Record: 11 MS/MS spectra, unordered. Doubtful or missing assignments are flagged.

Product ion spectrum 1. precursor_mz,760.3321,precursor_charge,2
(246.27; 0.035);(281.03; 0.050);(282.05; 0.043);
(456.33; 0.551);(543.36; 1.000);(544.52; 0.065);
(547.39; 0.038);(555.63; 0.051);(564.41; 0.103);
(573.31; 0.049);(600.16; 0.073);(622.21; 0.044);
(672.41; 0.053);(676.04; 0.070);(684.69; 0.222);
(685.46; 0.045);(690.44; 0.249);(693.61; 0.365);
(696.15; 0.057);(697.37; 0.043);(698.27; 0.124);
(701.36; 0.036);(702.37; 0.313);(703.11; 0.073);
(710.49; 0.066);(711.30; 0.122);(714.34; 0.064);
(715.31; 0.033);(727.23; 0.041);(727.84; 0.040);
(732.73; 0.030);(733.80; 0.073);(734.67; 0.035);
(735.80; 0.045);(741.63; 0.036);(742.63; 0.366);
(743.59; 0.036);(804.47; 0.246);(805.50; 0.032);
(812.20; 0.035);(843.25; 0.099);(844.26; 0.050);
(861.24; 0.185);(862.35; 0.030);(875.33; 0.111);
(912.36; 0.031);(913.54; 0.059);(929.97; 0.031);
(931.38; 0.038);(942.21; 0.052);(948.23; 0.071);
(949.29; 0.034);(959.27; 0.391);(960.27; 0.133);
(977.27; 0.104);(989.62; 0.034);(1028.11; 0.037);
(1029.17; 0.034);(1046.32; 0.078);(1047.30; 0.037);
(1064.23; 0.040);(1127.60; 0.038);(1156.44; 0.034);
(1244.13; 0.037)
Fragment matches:
246.27,y2
456.33,y4
543.36,y5
690.44,y6
804.47,y7
875.33,y8
989.62,y9
977.27,b8
672.41,y6-H2O
573.31,y11-H3PO4^2
547.39,b5-H3PO4
698.27,b6-H2O
812.20,b7-H2O
959.27,b8-H2O
1046.32,b9-H2O
711.30,precursor-H3PO4^2
544.52,y5+i
805.50,y7+i
960.27,b8-H2O+i
Peptide matches:
#1 EFSS[Phospho]NANFSPLAR (likely, 70%)
#2 EFS[Phospho]SNANFSPLAR (long shot, 30%)
Localization is not certain.

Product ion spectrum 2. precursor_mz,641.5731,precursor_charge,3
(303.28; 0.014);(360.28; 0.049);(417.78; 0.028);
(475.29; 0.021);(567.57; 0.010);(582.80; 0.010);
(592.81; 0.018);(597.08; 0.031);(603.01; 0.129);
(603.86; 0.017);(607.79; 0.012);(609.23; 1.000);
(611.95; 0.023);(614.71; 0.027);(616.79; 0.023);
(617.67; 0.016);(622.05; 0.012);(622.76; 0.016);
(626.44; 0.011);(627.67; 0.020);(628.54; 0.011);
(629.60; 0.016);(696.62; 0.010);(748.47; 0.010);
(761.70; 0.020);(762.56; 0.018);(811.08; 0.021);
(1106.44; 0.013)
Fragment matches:
360.28,y6^2
417.78,y7^2
475.29,y8^2
603.01,b10^2
811.08,b14^2
1106.44,b10-H3PO4
609.23,precursor-H3PO4^3
Peptide matches:
#1 FRESGDS[Phospho]DDDGEDDRK (toss-up, 60%)
#2 FRES[Phospho]GDSDDDGEDDRK (long shot, 30%)
Localization is not certain.

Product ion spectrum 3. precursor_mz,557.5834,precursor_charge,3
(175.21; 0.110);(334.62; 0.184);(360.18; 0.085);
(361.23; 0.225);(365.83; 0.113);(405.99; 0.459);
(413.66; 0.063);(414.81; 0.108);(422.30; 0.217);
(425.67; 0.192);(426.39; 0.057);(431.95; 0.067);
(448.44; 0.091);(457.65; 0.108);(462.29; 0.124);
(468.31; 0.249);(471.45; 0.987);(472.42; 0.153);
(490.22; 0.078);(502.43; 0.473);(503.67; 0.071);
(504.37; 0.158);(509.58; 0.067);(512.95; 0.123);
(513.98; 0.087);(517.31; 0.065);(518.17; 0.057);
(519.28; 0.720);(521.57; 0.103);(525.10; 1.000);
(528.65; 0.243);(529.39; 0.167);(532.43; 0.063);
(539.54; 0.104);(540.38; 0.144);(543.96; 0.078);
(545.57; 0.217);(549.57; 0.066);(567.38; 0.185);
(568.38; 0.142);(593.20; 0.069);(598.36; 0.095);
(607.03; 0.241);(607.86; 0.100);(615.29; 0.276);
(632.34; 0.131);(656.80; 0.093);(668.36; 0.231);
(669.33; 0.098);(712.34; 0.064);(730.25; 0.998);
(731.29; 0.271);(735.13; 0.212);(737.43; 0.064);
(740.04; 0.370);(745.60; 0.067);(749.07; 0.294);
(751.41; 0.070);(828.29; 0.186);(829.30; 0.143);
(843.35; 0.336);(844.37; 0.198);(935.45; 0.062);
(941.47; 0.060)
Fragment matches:
175.21,y1
361.23,y2
615.29,y4
730.25,y5
365.83,y5^2
843.35,y6
422.30,y6^2
502.43,y7^2
519.28,y12^3
468.31,b4
567.38,b5
668.36,b6
334.62,b6^2
414.81,b7^2
941.47,b8
471.45,b8^2
528.65,b9^2
749.07,b12^2
517.31,y4-H3PO4
632.34,y5-H3PO4
712.34,y5-H2O
405.99,b7-H2O^2
462.29,b8-H2O^2
607.03,b11-H3PO4^2
740.04,b12-H2O^2
525.10,precursor-H3PO4^3
669.33,b6+i
731.29,y5+i
844.37,y6+i
Peptide matches:
#1 DRPVVTC[Carbamidomethyl]LDS[Phospho]SWR (likely, 70%)
#2 DRPVVTC[Carbamidomethyl]LDSS[Phospho]WR (long shot, 25%)
Localization is not certain.

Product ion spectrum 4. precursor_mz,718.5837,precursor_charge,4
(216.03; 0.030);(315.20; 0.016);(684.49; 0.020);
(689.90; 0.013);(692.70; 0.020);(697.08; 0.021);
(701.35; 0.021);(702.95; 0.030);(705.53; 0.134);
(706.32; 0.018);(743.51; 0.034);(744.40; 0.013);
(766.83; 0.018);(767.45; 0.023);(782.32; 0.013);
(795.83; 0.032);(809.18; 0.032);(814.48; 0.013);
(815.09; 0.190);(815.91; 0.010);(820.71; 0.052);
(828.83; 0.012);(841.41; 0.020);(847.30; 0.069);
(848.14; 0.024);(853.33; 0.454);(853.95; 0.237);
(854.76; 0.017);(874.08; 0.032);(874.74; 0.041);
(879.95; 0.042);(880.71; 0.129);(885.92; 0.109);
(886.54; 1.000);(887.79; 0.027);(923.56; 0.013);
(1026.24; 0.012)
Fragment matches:
743.51,y6
795.83,y21^3
815.09,y22^3
853.33,y23^3
216.03,b2
853.95,b16-H2O^2
886.54,y24^3 or y16^2
744.40,y6+i
Peptide matches:
#1 SQVDGSTEQS[Phospho]PKLESASSTEPEELKK (long shot, 20%)
#2 SQVDGSTEQSPKLESASS[Phospho]TEPEELKK (long shot, 15%)
#3 SQVDGSTEQSPKLES[Phospho]ASSTEPEELKK (long shot, 15%)
#4 SQVDGSTEQSPKLESAS[Phospho]STEPEELKK (long shot, 15%)
Localization is not certain.

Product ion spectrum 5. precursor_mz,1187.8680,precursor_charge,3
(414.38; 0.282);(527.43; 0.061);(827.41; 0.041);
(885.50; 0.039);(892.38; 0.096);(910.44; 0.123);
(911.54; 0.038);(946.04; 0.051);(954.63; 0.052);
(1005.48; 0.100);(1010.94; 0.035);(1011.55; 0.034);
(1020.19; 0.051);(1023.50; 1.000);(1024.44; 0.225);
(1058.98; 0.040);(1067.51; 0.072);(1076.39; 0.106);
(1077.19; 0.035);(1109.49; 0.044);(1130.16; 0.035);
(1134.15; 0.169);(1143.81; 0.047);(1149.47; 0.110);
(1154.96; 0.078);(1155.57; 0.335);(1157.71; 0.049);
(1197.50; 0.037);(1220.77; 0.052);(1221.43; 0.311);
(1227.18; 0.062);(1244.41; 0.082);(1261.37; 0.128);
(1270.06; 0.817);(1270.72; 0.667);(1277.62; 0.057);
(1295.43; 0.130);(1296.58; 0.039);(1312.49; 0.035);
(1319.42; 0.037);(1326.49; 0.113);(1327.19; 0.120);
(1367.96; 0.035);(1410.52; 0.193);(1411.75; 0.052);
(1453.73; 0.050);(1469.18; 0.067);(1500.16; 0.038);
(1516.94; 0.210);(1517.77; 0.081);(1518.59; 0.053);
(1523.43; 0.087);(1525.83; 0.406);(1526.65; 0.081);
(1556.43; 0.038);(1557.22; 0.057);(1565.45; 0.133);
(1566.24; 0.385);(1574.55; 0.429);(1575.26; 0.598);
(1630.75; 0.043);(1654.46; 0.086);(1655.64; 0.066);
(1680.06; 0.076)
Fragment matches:
527.43,y5
827.41,y8
1109.49,y10
1295.43,y12
1410.52,y13
1523.43,y14
1654.46,y15
1157.71,y21^2
1221.43,y22^2
1270.06,y23^2
1326.49,y24^2
910.44,b9
1023.50,b10
954.63,b18^2
1020.19,b19^2
1076.39,b20^2
1134.15,b21^2
1227.18,b23^2
1453.73,b27^2
1011.55,y10-H3PO4
1197.50,y12-H3PO4
1312.49,y13-H3PO4
892.38,b9-H2O
1005.48,b10-H2O
1010.94,b19-H2O^2
1067.51,b20-H2O^2
1319.42,b25-H3PO4^2
1469.18,b28-H3PO4^2
1525.83,b29-H3PO4^2
1630.75,b31-H3PO4^2
414.38,y4 or y8^2
1565.45,b29-H2O^2 or b15
1574.55,b29^2 or b30-H3PO4^2
1155.57,precursor-H3PO4^3
911.54,b9+i
1024.44,b10+i
1296.58,y12+i
Peptide matches:
#1 LESHADASVIPQTSENEVMIDGES[Phospho]DGNEIPLGK (near certain, 99%)

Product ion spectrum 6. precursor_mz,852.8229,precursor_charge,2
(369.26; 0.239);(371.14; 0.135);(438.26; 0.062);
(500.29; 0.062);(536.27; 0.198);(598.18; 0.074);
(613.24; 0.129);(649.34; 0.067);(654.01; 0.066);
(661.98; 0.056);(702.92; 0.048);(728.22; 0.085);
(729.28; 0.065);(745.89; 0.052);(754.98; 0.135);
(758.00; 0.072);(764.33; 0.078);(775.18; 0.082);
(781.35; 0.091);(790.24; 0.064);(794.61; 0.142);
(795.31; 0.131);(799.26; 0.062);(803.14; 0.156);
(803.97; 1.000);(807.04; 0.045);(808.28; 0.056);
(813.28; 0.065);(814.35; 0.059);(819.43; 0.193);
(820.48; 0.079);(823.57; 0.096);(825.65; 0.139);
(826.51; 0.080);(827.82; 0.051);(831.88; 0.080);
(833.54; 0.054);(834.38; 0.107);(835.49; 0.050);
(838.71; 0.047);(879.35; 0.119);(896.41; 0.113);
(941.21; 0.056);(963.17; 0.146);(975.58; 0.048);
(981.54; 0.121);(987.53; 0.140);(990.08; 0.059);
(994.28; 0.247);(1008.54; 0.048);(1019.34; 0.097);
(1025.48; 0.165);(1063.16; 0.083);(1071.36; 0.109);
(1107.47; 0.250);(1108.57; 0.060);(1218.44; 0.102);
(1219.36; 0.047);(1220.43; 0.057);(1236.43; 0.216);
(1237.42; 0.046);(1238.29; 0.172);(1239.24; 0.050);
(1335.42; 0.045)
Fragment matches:
369.26,y3
536.27,y4
649.34,y5
764.33,y6
879.35,y7
994.28,y8
1107.47,y9
1236.43,y10
598.18,b5
941.21,b8
438.26,y4-H3PO4
781.35,y7-H3PO4
896.41,y8-H3PO4
1218.44,y10-H2O
702.92,y12-H3PO4^2
371.14,b4-H3PO4
500.29,b5-H3PO4
613.24,b6-H3PO4
728.22,b7-H3PO4
808.28,b7-H2O
1071.36,b10-H3PO4
1335.42,b12-H3PO4
803.97,precursor-H3PO4^2
1108.57,y9+i
1219.36,y10-H2O+i
1237.42,y10+i
Peptide matches:
#1 SDS[Phospho]VELDDDLS[Phospho]PPR (toss-up, 50%)
#2 S[Phospho]DSVELDDDLS[Phospho]PPR (toss-up, 50%)
Localization is not certain.

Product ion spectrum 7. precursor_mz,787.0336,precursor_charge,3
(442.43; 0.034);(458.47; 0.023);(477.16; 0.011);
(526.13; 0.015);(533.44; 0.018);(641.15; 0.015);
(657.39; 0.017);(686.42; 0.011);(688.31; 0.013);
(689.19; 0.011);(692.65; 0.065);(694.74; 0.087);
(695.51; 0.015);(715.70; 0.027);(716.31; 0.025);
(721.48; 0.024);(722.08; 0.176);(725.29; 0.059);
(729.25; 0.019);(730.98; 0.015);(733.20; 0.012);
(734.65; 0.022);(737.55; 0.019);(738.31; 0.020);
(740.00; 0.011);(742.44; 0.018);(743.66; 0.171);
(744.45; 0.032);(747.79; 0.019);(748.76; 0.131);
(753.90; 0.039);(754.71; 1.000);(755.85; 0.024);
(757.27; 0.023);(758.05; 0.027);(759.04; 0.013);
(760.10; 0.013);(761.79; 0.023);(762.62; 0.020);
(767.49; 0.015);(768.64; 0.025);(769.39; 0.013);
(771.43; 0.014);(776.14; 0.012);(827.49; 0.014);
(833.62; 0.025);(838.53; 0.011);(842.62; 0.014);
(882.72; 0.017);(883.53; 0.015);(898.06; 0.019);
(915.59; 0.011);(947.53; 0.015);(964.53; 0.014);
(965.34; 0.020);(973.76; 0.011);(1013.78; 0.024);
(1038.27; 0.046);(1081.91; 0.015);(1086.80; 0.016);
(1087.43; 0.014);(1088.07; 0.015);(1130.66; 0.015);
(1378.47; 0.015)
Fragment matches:
458.47,y4
442.43,y8^2
743.66,y13^2
1013.78,y17^2
725.29,y18^3
1038.27,y18-H3PO4^2
721.48,y19-H3PO4^3
694.74,y12^2 or y13-H3PO4^2
754.71,precursor-H3PO4^3
Peptide matches:
#1 VSFDEES[Phospho]PPKLS[Phospho]PEAKPLTK (very likely, 95%)

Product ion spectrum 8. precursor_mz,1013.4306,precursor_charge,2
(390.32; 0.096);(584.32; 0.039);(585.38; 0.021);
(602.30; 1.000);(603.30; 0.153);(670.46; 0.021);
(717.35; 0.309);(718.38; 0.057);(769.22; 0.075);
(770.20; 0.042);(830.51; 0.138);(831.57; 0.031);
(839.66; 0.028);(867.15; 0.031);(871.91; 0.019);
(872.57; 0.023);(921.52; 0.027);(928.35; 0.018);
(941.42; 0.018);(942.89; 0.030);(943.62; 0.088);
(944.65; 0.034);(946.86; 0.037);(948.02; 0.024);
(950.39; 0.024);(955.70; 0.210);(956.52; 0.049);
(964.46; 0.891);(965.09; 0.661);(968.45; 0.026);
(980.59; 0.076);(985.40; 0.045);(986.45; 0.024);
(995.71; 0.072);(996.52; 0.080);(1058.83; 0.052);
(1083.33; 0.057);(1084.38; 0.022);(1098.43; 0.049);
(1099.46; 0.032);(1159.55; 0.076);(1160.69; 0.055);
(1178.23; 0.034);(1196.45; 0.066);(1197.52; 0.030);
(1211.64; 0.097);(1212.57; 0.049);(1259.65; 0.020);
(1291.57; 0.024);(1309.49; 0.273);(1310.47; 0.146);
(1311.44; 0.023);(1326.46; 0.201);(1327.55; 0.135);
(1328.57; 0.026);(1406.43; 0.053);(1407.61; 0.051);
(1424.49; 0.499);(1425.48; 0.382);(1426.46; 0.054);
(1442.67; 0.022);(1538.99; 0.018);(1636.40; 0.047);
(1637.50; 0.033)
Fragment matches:
390.32,y3
602.30,y5
717.35,y6
830.51,y7
943.62,y8
1159.55,y10
867.15,b7
968.45,b8
1083.33,b9
1196.45,b10
1309.49,b11
1424.49,b12
1442.67,y13-H3PO4
871.91,y15-H3PO4^2
670.46,b6-H3PO4
769.22,b7-H3PO4
950.39,b8-H2O
985.40,b9-H3PO4
1098.43,b10-H3PO4
1211.64,b11-H3PO4
1291.57,b11-H2O
1326.46,b12-H3PO4
1406.43,b12-H2O
964.46,precursor-H3PO4^2
603.30,y5+i
718.38,y6+i
770.20,b7-H3PO4+i
831.57,y7+i
944.65,y8+i
986.45,b9-H3PO4+i
1084.38,b9+i
1099.46,b10-H3PO4+i
1160.69,y10+i
1197.52,b10+i
1212.57,b11-H3PO4+i
1310.47,b11+i
Peptide matches:
#1 GQYHDS[Phospho]VTDIIDPDQSR (very likely, 95%)

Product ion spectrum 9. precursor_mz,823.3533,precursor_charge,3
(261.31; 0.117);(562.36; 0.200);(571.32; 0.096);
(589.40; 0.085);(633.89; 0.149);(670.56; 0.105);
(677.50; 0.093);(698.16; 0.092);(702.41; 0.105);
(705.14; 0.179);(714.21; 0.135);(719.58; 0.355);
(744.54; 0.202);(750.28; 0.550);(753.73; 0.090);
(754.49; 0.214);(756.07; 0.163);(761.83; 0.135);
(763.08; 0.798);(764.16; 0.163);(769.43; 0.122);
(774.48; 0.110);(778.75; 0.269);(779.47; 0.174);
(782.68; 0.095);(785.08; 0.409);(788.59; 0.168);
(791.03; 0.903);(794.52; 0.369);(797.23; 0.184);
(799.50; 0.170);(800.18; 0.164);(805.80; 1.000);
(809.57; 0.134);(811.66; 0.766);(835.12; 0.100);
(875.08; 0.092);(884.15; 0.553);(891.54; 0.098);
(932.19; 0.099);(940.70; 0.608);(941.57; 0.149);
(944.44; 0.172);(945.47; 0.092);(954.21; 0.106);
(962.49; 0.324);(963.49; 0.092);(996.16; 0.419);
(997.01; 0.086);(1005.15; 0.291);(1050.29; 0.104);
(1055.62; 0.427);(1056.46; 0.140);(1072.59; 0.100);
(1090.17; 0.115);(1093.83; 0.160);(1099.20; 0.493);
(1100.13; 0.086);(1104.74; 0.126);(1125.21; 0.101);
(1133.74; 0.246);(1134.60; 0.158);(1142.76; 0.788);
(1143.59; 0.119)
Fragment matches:
261.31,y3
562.36,y6
677.50,y7
962.49,y10
633.89,y12^2
719.58,y14^2
763.08,y15^2
884.15,y17^2
940.70,y18^2
1005.15,y19^2
1099.20,y21^2
1142.76,y22^2
794.52,y23^3
589.40,b6
702.41,b7
954.21,b18^2
1104.74,b21^2
835.12,y17-H3PO4^2
891.54,y18-H3PO4^2
571.32,b6-H2O
705.14,b14-H3PO4^2
944.44,b9 or y10-H2O
1055.62,y20^2 or b21-H3PO4^2
791.03,precursor-H3PO4^3
963.49,y10+i
Peptide matches:
#1 SPSSTELLESGNHS[Phospho]PTSDSVDGGK (very likely, 95%)

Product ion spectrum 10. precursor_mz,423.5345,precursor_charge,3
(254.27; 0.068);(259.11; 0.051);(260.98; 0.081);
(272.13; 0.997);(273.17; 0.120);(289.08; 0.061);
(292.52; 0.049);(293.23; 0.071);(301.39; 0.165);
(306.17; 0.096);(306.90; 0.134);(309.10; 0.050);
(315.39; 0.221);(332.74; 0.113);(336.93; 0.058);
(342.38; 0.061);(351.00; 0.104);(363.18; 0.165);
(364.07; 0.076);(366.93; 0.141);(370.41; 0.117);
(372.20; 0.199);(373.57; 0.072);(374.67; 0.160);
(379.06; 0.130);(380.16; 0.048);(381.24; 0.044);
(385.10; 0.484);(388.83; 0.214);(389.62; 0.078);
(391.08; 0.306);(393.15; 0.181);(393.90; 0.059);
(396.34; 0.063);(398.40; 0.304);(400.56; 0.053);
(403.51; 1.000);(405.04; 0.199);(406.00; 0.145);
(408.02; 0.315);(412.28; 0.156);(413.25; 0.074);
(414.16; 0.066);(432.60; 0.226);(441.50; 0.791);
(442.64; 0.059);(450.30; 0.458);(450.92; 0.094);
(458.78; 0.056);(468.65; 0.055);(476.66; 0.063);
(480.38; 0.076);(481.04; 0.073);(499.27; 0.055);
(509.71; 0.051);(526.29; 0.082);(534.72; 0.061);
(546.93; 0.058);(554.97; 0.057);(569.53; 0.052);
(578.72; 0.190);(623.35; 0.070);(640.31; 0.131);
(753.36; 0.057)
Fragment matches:
272.13,y2
526.29,y4
640.31,y5
753.36,y6
441.50,y7^2
509.71,y8^2
578.72,y9^2
315.39,b5^2
372.20,b6^2
306.17,b5-H2O^2
363.18,b6-H2O^2
450.30,b8-H3PO4^2
391.08,precursor-H3PO4^3
Peptide matches:
#1 LHHQLNSS[Phospho]PR (very likely, 95%)

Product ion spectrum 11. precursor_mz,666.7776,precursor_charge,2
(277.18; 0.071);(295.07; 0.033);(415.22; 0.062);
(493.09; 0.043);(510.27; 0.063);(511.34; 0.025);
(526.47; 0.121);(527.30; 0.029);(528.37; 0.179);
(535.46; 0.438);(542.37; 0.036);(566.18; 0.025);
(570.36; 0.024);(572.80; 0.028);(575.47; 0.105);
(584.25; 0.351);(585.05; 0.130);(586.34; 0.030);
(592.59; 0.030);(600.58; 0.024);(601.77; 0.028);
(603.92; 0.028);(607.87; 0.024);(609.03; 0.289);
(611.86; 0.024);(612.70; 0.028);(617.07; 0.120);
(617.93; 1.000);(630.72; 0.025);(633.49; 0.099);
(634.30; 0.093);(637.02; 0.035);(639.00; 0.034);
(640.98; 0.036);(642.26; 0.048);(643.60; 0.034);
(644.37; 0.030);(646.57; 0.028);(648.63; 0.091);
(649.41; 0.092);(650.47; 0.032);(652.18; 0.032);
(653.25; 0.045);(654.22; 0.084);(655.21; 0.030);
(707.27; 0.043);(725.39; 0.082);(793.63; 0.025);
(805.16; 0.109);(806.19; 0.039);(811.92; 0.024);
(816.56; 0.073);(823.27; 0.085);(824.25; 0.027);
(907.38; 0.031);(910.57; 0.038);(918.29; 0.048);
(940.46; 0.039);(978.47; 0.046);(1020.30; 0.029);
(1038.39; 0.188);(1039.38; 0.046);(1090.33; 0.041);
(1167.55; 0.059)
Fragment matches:
295.07,y2
805.16,y7
918.29,y8
1090.33,y10
415.22,b4
528.37,b5
823.27,b8
1038.39,b10
1167.55,b11
584.25,b11^2
277.18,y2-H2O
493.09,y4-NH3
707.27,y7-H3PO4
654.22,b7-H3PO4
725.39,b8-H3PO4
940.46,b10-H3PO4
1020.30,b10-H2O
535.46,b11-H3PO4^2
617.93,precursor-H3PO4^2
655.21,b7-H3PO4+i
824.25,b8+i
1039.38,b10+i
Peptide matches:
#1 NKGDIGS[Phospho]ASQEF (near certain, 98%)

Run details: Sample: Arabidopsis thaliana. Digestion was done with trypsin. Instrument of acquisition: LTQ Orbitrap. Fragment tolerance: 0.5 m/z.